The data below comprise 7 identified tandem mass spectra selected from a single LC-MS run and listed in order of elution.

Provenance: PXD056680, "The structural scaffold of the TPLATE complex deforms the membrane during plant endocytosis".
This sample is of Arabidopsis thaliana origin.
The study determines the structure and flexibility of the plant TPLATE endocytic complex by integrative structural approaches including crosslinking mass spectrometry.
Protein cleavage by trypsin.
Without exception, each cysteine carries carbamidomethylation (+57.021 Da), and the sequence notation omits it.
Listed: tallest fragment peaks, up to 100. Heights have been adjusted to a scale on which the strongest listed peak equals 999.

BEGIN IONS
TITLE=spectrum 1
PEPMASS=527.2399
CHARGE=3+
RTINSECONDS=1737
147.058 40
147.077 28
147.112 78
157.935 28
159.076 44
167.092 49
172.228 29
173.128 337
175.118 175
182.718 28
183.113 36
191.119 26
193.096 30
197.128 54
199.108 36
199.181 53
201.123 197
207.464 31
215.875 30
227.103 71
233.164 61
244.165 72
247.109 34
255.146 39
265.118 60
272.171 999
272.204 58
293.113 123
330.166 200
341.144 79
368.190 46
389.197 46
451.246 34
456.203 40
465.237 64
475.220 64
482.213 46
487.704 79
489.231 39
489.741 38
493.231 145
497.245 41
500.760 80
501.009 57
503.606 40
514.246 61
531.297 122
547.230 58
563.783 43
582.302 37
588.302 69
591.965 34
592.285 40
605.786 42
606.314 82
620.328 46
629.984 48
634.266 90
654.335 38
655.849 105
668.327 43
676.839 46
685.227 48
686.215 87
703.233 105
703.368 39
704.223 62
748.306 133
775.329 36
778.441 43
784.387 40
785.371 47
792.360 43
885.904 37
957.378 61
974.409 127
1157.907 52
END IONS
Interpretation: TVEYIPENSCDPR, 99%
Ions assigned:
y_1: 175.118
y_2: 272.171
y_4: 547.230
y_5: 634.266
y_6: 748.306
y_8: 974.409
y_8²⁺: 487.704
b_2: 201.123
b_3: 330.166
b_4: 493.231
b_5: 606.314
b_6: 703.368
y_2-NH3: 255.146
y_8-NH3: 957.378
b_2-H2O: 183.113
b_4-H2O: 475.220
b_5-H2O: 588.302
a_2: 173.128
a_4: 465.237
internal PE-CO: 199.108
internal PE: 227.103
internal EY-CO: 265.118
internal EY: 293.113
internal PEN: 341.144
internal PENSCD: 703.233

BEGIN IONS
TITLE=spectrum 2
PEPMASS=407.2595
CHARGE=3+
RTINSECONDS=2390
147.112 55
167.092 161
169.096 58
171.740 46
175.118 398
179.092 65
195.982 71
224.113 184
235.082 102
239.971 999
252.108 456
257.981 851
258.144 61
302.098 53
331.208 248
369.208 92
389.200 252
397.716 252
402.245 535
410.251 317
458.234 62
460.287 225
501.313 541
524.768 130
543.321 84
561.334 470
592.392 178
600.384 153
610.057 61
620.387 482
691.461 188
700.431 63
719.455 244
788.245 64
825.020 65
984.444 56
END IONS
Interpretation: RPVGPLVVAGVR, 99%
Ions assigned:
y_1: 175.118
y_3: 331.208
y_4: 402.245
y_5: 501.313
y_6: 600.384
b_4: 410.251
b_6: 620.387
b_7: 719.455
a_6: 592.392
a_7: 691.461

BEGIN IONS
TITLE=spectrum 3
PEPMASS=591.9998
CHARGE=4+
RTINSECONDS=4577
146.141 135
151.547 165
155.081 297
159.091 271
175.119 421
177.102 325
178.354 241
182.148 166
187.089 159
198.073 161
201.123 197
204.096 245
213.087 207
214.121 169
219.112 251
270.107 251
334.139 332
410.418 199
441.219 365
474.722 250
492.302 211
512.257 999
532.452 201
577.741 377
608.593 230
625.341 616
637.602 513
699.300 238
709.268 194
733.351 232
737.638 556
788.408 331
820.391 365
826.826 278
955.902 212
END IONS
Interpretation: GPDWSGLHCYEDCYLAHER, 99%
Ions assigned:
y_1: 175.119
y_3: 441.219
y_4: 512.257
y_5: 625.341
y_6: 788.408
y_7²⁺: 474.722
y_12²⁺: 826.826
y_16³⁺: 699.300
y_17³⁺: 737.638
y_18⁴⁺: 577.741
b_2: 155.081
b_3: 270.107
b_12²⁺: 709.268
internal PD: 213.087
imm. W: 159.091

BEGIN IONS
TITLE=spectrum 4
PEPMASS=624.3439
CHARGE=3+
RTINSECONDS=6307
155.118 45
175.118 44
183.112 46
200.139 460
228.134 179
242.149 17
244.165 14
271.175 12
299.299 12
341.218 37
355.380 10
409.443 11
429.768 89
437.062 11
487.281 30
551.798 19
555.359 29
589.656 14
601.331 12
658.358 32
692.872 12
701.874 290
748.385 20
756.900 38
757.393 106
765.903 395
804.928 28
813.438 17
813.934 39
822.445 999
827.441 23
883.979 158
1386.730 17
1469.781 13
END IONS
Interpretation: NILQSNVEDRFPAVLR, 99%
Ions assigned:
y_1: 175.118
y_5: 555.359
y_7²⁺: 429.768
y_8²⁺: 487.281
y_9²⁺: 551.798
y_10²⁺: 601.331
y_11²⁺: 658.358
y_12²⁺: 701.874
y_13²⁺: 765.903
y_14²⁺: 822.445
b_2: 228.134
b_3: 341.218
y_2-NH3: 271.175
y_12-H2O²⁺: 692.872
y_13-H2O²⁺: 756.900
y_13-NH3²⁺: 757.393
y_14-H2O²⁺: 813.438
y_14-NH3²⁺: 813.934
a_2: 200.139
internal LQ: 242.149

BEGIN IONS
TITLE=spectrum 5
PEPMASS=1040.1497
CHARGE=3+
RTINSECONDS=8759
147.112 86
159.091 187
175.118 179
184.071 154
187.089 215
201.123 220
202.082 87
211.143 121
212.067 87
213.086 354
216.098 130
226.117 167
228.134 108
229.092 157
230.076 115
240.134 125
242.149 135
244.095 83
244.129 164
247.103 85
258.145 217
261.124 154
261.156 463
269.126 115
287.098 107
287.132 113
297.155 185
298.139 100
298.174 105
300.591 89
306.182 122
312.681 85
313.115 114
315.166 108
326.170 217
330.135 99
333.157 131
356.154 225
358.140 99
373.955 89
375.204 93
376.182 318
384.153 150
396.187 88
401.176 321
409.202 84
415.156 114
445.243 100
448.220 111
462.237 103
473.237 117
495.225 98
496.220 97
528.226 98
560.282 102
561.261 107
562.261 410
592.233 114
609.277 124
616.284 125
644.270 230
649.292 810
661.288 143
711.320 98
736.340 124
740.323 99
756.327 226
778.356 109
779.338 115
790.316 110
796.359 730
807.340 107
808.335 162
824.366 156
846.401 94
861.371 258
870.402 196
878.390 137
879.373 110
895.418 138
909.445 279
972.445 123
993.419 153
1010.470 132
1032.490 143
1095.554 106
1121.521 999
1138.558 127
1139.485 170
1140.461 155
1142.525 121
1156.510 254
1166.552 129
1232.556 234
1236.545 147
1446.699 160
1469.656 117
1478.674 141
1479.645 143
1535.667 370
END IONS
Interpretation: ATNNPYYANFINSLGGGDQPDIFSWDNK, 99%
Ions assigned:
y_1: 147.112
y_2: 261.156
y_3: 376.182
y_4: 562.261
y_5: 649.292
y_6: 796.359
y_7: 909.445
y_9: 1121.521
y_9²⁺: 561.261
y_12²⁺: 711.320
y_13: 1478.674
y_14: 1535.667
b_3: 287.132
b_4: 401.176
b_6: 661.288
b_7: 824.366
b_10: 1156.510
y_2-NH3: 244.129
y_6-H2O: 778.356
y_6-NH3: 779.338
y_10-NH3: 1232.556
y_10-H2O²⁺: 616.284
b_3-H2O: 269.126
b_4-NH3: 384.153
b_6-NH3: 644.270
b_7-NH3: 807.340
b_10-NH3: 1139.485
internal NS-H2O: 184.071
internal SL: 201.123
internal NS: 202.082
internal PD: 213.086
internal TN: 216.098
internal QP: 226.117
internal IN: 228.134
internal NN: 229.092
internal DN: 230.076
internal SLG-H2O: 240.134
internal SLG: 258.145
internal PY: 261.124
internal GGGD: 287.098
internal INS-H2O: 297.155
internal INS: 315.166
internal PDI: 326.170
internal ANF: 333.157
internal NFI: 375.204
internal PDIF: 473.237
internal PYYA: 495.225
internal YANF: 496.220
imm. W: 159.091

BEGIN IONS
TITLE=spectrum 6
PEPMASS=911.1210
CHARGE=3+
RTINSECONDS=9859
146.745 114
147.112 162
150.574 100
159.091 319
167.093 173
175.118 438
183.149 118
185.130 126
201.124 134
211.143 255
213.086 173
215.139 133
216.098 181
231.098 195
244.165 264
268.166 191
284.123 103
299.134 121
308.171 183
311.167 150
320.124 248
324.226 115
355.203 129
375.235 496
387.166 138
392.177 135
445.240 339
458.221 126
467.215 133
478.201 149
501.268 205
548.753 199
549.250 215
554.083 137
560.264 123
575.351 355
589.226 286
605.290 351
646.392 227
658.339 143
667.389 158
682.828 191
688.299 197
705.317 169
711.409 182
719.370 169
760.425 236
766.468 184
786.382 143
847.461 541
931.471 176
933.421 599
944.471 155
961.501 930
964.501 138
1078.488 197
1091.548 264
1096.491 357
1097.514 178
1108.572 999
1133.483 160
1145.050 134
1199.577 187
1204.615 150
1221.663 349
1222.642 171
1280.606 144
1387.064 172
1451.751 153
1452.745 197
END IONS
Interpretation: QSFQDVVEYLATELFNSNASITVR, 99%
Ions assigned:
y_1: 175.118
y_3: 375.235
y_5: 575.351
y_6: 646.392
y_7: 760.425
y_8: 847.461
y_9: 961.501
y_10: 1108.572
y_11: 1221.663
y_13: 1451.751
y_17²⁺: 964.501
b_2: 216.098
b_6: 705.317
b_8: 933.421
b_9: 1096.491
b_11: 1280.606
y_9-NH3: 944.471
y_10-NH3: 1091.548
y_11-NH3: 1204.615
b_5-NH3: 589.226
b_6-NH3: 688.299
b_7-H2O: 786.382
b_9-H2O: 1078.488
internal LA: 185.130
internal SI: 201.124
internal TE-H2O: 213.086
internal IT: 215.139
internal TE: 231.098
y_13 iso1: 1452.745

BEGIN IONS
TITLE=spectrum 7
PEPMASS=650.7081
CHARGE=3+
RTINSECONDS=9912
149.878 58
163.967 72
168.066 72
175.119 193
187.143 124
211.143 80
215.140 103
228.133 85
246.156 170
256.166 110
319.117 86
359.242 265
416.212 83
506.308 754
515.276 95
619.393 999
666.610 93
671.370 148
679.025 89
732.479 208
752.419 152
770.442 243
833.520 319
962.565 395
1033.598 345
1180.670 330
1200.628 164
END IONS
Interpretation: AALTSLNVFAETLLFLAR, 99%
Ions assigned:
y_1: 175.119
y_2: 246.156
y_3: 359.242
y_4: 506.308
y_5: 619.393
y_6: 732.479
y_7: 833.520
y_8: 962.565
y_9: 1033.598
y_10: 1180.670
b_3: 256.166
b_7: 671.370
b_8: 770.442
b_12-H2O: 1200.628
internal LT-CO: 187.143
internal LT: 215.140
internal LN: 228.133
internal TSLN: 416.212